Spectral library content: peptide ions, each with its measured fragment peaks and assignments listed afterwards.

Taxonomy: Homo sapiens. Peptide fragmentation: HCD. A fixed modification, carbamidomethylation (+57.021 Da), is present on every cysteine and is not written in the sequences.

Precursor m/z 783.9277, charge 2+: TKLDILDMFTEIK
120.081	0.027 immonium F
129.103	1.000 y1-H2O
130.087	0.082 y1-NH3
147.113	0.135 y1
186.124	0.027
212.140	0.133 b2-H2O
213.124	0.029 b2-NH3
224.176	0.065
229.119	0.032 LD internal
230.150	0.409 b2
241.155	0.025
242.186	0.028 y2-H2O
247.076	0.023 DM internal
249.124	0.022 FT internal
260.198	0.189 y2
270.183	0.131
281.197	0.037
299.208	0.021
308.198	0.071
325.224	0.177 b3-H2O
339.204	0.027
342.202	0.105 LDI internal
343.235	0.236 b3
360.156	0.033 FTE-H2O internal
362.152	0.020
367.200	0.020
371.229	0.065 y3-H2O
378.169	0.023 FTE internal
385.211	0.067
440.251	0.038 b4-H2O
456.323	0.028
457.232	0.024 DILD internal
458.261	0.205 b4
472.280	0.023 y4-H2O
477.177	0.022
490.288	0.159 y4
498.290	0.036
509.205	0.023 MFTE internal
543.350	0.060 a5
553.339	0.026 b5-H2O
571.350	0.128 b5
588.270	0.029
606.221	0.036
637.356	0.104 y5
656.439	0.026 a6
684.428	0.060 b6
719.309	0.032
733.402	0.072 y12(2+)
735.343	0.037
737.322	0.089
768.394	0.304 y6
799.455	0.028 b7
832.399	0.023
850.397	0.031
883.424	0.297 y7
965.441	0.025
996.511	0.430 y8
1060.503	0.035
1077.567	0.030 b9
1078.535	0.032
1109.594	0.207 y9
1224.620	0.431 y10
1307.663	0.063 b11
1337.707	0.447 y11
Assignment confidence: very strong

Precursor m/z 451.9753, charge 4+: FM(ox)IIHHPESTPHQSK
110.071	0.655 immonium H
120.081	1.000 immonium F
129.102	0.511 y1-H2O
130.086	0.203 y1-NH3
136.076	0.288
147.112	0.273 y1
157.133	0.515
175.119	0.122
185.129	0.136
186.088	0.067
199.107	0.185
199.181	0.157
203.118	0.148
214.086	0.706
215.139	0.179
226.154	0.062
227.102	0.170
231.113	0.129 b2-CH4SO
235.119	0.064
244.165	0.364
251.150	0.152
258.099	0.136
266.124	0.204
270.156	0.298
275.125	0.186
295.111	0.211 b2
298.661	0.173 y5(2+)
305.990	0.305
337.022	0.160
337.501	0.182 y9(3+)
338.883	0.142
345.176	0.133 y3-NH3
355.868	0.131
356.895	0.235
364.233	0.125 IIH internal
373.879	0.070
374.905	0.457
400.734	0.062
408.195	0.067 b3
412.219	0.190
435.974	0.074 p-CH4SO(4+)
436.225	0.190
476.246	0.704
499.262	0.133 y4
504.262	0.186 y13(3+)
505.749	0.413 y9(2+)
521.752	0.131
522.249	0.134
531.944	0.074
532.789	0.181
565.273	0.112 y10-H2O(2+)
574.275	0.245 y10(2+)
578.291	0.130
594.338	0.141 b5-CH4SO
596.314	0.358 y5
618.306	0.066
642.811	0.072 y11(2+)
643.310	0.121
686.368	0.144
697.346	0.068
699.348	0.214 y12(2+)
708.333	0.170
784.397	0.194 y7
1010.490	0.214 y9
Assignment confidence: very strong

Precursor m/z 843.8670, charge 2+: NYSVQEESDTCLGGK
129.102	0.115 y1-H2O
136.076	0.219 immonium Y
147.113	0.105 y1
159.113	0.079
175.119	0.037
187.107	0.093 y2-NH3
204.134	0.082 y2
226.082	0.035
228.135	0.038 VQ internal
230.077	0.087
233.092	0.173
248.161	0.085
250.119	1.000 a2
258.109	0.068 QE internal
261.087	0.097 b2-NH3
261.156	0.272 y3
278.113	0.873 b2
315.165	0.035 SVQ internal
330.109	0.039
347.135	0.895 b3-H2O
359.119	0.259
361.245	0.171
365.146	0.226 b3
369.179	0.035
373.281	0.093
374.240	0.137 y4
387.150	0.041 QEE internal
444.207	0.073 SVQE internal
446.204	0.275 b4-H2O
472.204	0.405
476.267	0.040
484.203	0.273
534.269	0.158 y5
585.287	0.267
597.286	0.084
603.258	0.147 y11-H2O(2+)
635.321	0.294 y6
698.340	0.083
712.339	0.110
738.285	0.108
750.347	0.165 y7
757.407	0.075
826.414	0.038
826.549	0.034
827.453	0.077
837.374	0.398 y8
948.400	0.035 y9-H2O
966.418	0.424 y9
1018.509	0.042
1042.551	0.113
1077.443	0.129 y10-H2O
1095.464	0.649 y10
1107.474	0.081
1108.532	0.040
1113.528	0.036
1114.532	0.043
1115.550	0.079
1116.558	0.112
1188.491	0.096
1205.509	0.186 y11-H2O
1206.498	0.573 y11-NH3
1223.518	0.607 y11
1322.586	0.343 y12
1409.620	0.565 y13
Assignment confidence: very strong